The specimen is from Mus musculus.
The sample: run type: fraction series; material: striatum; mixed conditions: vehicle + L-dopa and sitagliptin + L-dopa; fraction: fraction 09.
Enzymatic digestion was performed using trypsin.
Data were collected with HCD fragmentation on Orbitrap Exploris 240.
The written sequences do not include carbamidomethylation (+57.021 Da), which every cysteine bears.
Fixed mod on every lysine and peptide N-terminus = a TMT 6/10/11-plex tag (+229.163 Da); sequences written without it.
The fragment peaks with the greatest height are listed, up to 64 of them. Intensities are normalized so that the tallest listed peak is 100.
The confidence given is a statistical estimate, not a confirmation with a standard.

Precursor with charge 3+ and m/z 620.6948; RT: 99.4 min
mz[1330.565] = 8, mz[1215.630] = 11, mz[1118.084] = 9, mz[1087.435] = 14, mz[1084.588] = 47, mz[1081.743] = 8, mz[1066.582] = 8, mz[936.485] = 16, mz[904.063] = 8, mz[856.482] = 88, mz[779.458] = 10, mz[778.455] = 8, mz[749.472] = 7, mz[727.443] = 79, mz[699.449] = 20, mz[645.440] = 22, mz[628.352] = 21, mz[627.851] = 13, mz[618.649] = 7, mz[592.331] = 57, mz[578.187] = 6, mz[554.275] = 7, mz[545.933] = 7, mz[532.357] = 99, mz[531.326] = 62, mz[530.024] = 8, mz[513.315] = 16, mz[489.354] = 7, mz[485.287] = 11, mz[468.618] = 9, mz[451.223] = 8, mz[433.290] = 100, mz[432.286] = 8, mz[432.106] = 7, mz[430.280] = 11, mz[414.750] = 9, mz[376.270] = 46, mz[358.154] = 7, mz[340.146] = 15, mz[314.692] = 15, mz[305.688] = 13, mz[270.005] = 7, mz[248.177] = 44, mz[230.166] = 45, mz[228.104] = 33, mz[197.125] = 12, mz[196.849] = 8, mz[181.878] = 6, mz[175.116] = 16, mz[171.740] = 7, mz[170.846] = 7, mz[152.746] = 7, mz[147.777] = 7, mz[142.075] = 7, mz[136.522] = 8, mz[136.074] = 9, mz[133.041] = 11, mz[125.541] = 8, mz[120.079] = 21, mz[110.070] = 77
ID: SITPVEIDMIVGK 99%
Formula: C78[13C]8H148N16[15N]2O24S
Calculated monoisotopic mass: 1859.0844 Da
Explained intensity: 55%
Source protein: Profilin-2 (Pfn2, Q9JJV2)
Species: Mus musculus
Observed mass: 1859.063 Da
Order taken from the database: S1-I2, P4-V5, I7-D8
Fragment ions:
197.125 → internal PV
230.166 → intact tag
340.146 → internal EID-H2O
358.154 → internal EID
376.270 → y1
430.280 → b2
433.290 → y2
513.315 → b3-H2O
531.326 → b3
532.357 → y3
554.275 → internal PVEID
645.440 → y4
699.449 → a5
727.443 → b5
856.482 → b6
1066.582 → b8-H2O
1084.588 → b8
1215.630 → b9